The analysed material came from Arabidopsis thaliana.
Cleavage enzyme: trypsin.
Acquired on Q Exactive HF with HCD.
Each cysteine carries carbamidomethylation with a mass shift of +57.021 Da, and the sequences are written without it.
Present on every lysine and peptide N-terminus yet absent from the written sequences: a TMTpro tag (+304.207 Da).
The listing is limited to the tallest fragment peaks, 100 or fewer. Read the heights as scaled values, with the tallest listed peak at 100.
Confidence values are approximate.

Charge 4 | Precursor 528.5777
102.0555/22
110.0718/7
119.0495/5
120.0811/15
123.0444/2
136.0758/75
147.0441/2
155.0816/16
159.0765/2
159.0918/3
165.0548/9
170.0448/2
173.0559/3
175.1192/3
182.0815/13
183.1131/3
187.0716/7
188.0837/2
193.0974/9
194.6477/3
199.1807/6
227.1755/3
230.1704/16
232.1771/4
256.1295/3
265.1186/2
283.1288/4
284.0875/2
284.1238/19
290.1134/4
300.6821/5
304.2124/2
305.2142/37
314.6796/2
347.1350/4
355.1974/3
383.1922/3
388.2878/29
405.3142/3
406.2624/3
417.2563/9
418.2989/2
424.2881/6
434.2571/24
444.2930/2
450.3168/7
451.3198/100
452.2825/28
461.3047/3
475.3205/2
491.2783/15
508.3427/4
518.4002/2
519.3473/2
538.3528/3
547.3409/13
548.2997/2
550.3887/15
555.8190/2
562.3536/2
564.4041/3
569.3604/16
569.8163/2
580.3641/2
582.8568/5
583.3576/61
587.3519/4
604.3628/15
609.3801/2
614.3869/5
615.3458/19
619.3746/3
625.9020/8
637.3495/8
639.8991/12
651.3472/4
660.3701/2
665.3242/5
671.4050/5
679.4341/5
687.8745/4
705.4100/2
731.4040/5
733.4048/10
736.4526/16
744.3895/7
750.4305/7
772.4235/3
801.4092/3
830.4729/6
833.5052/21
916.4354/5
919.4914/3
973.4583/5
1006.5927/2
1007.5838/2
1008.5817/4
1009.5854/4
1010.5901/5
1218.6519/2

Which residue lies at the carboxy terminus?
Residue: lysine (K).

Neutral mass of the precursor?
(m/z − 1.00728) × 4 = 2110.282 Da.

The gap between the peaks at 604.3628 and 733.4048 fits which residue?
A residue mass of 129.0426, that of glutamate (E), matches the observed gap of 129.0420.

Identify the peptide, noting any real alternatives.
ELGEKIPGEVK, probability 99%

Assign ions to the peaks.
451.3198 y1, 550.3887 y2, 679.4341 y3, 736.4526 y4, 833.5052 y5, 417.2563 y5++, 434.2571 b1, 547.3409 b2, 604.3628 b3, 733.4048 b4, 583.3576 b5++, 639.8991 b6++, 406.2624 a1, 519.3473 a2, 705.4100 a4, 284.1238 internal-PGE, 383.1922 internal-PGEV, 619.3746 internal-GEK, 102.0555 immonium E, 305.2142 tag ion

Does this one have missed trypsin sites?
1 (after K5).

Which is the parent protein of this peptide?
Heat shock 70 kDa protein 6, chloroplastic (HSP70-6, Q9STW6), residues 623 to 633; the same sequence is also encoded elsewhere (other genes: 1).

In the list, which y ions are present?
y1, y2, y3, y4 and y5.

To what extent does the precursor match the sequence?
Error -0.1 ppm vs. calculated m/z 528.5778.